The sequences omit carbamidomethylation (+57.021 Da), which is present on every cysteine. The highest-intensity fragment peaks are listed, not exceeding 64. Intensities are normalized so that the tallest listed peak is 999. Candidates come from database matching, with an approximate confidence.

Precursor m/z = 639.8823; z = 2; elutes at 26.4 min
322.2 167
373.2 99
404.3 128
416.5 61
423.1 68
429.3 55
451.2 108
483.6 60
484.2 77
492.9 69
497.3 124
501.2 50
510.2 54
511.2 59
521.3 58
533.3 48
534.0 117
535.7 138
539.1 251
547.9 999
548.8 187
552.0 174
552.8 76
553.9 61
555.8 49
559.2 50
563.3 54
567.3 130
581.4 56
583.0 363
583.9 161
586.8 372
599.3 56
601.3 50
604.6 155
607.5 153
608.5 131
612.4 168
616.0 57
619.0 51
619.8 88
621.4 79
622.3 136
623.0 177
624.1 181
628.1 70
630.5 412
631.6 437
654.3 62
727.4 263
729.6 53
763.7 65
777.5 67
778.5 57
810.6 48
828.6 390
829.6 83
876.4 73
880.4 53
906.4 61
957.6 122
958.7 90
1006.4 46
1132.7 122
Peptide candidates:
  IAHETPEKILK (prob. 99%)
Modified residues: none; Formula: C58H99N15O17; Calculated monoisotopic mass: 1277.7343 Da; Matched intensity: 37%; Backbone bonds with an ion: 7 of 10; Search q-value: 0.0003; Precursor neutral mass: 1277.750 Da; Stretches of unproven order: I1-A2, E7-K8
Fragment assignments:
b3: 322.2
y3: 373.2
b4: 451.2
y9++: 547.9
y5-H2O: 612.4
a6: 621.4
y5: 630.5
y6: 727.4
y7-H2O: 810.6
y7: 828.6
y7 isotope: 829.6
b8: 906.4
y8: 957.6
y8 isotope: 958.7
b10: 1132.7

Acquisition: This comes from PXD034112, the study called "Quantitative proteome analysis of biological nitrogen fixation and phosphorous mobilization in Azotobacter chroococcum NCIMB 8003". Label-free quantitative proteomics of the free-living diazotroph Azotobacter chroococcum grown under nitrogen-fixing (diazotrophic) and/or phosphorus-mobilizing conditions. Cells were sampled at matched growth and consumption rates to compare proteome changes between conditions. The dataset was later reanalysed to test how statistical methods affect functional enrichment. Experimental condition: organism: Azotobacter chroococcum; strain: NCIMB 8003; material: cells. The protease here was trypsin. Instrument: Orbitrap Fusion; fragmentation: CID. The fragment scans are low resolution (about ±0.5 m/z).